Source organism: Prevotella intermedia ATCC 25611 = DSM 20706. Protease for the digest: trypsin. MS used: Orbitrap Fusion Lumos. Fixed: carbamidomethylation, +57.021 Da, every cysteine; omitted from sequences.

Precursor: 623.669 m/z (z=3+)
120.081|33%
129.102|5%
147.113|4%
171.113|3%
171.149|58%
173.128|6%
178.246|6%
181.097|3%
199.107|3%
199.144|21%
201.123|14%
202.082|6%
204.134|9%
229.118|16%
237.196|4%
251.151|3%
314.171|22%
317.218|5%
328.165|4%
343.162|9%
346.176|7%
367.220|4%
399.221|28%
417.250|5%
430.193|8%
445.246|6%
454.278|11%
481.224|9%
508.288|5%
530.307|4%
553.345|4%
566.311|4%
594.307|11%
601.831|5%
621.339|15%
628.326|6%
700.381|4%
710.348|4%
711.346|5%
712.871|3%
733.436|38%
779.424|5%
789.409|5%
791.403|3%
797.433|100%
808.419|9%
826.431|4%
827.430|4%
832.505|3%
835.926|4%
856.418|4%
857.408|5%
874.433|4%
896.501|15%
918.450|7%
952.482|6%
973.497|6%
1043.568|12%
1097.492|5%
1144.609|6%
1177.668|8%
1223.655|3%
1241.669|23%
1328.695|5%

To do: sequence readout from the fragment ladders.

From precursor m/z 623.669 and charge 3+, the neutral mass comes to 1867.985 Da.

Series: y; read from: C-terminus; start: water plus a proton (19.018):
y1 147.113: +128.095 = K
y2 204.134: +57.021 = G
y3 317.218: +113.084 = L/I
y4 454.278: +137.060 = H
y5 553.345: +99.067 = V
y6 700.381: +147.036 = M(+15.99)
y7 797.433: +97.052 = P
y8 896.501: +99.068 = V
y9 1043.568: +147.067 = F
y10 1144.609: +101.041 = T
y11 1241.669: +97.060 = P
y12 1328.695: +87.026 = S
The gap from the last y ion to the whole peptide (MH+) is 540.30, which corresponds to an unresolved gap

b ladder from the N-terminus, baseline proton = 1.007:
b2 199.144: +198.137 = a gap consistent with V + V
b3 314.171: +115.027 = D
b 628.326: +314.155 = possibly K + W, or Q + W
b 826.431: +198.105 = possibly P + T
b 973.497: +147.066 = F

Across the two ladders, b 314.171 to the complement of y 1328.695: 227.13 = possibly A + R, or L/I + N, or Q + V

That gives {198.137}D{227.13}SPTFVPM[+15.9949]VHLGK; these steps do not settle the rest. L stands for leucine or isoleucine, which have the same mass.

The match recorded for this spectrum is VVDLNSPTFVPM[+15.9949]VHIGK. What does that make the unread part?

198.137 = VV (calculated 198.137)
227.13 = LN (calculated 227.127)
Calculated mass 1867.987 Da; observed 1867.985 Da.

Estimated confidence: 99%
Peak assignments: imm. F = 120.08, y1-H2O+ = 129.10, y1+ = 147.11, int IG = 171.11, a2+ = 171.15, int PT-H2O = 181.10, int PT = 199.11, b2+ = 199.14, int DL-CO = 201.12, int NS = 202.08, y2+ = 204.13, int DL = 229.12, int HI = 251.15, b3+ = 314.17, y3+ = 317.22, int PTF-H2O = 328.17, int DLN = 343.16, int PTF = 346.18, y7-CH4SO++ = 367.22, y7++ = 399.22, int DLNS = 430.19, int PTFV = 445.25, y4+ = 454.28, int PM[+15.9949]VH = 481.22, y5+ = 553.35, int PM[+15.9949]VHI = 594.31, y11++ = 621.34, b6+ = 628.33, y6+ = 700.38, y13-H2O++ = 712.87, y7-CH4SO+ = 733.44, y7+ = 797.43, b8-H2O+ = 808.42, b8+ = 826.43, y8-CH4SO+ = 832.51, y15++ = 835.93, y8+ = 896.50, b9+ = 973.50, y9+ = 1043.57, y10+ = 1144.61, y11-CH4SO+ = 1177.67, y11-H2O+ = 1223.66, y11+ = 1241.67, y12+ = 1328.70